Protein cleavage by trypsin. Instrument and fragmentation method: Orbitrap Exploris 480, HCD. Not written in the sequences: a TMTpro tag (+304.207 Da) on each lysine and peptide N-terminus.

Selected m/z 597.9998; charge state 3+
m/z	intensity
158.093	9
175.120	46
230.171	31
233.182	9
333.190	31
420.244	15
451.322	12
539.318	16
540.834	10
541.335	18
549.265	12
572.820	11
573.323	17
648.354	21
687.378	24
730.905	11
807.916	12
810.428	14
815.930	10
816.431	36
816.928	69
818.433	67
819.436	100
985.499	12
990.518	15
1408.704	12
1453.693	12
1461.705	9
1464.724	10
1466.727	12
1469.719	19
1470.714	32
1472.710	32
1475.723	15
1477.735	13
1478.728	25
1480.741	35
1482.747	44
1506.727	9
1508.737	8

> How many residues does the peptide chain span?
10 residues in total.

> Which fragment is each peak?
175.12 [y1]; 333.19 [y3]; 549.27 [y5]; 572.82 [y7^2+]; 420.24 [b1]; 648.35 [b3]; 540.83 [b4^2+]; 158.09 [y1-17]

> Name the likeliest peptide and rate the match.
* DLDKYSESAR [99%]

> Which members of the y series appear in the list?
y1, y3, y5 and y7.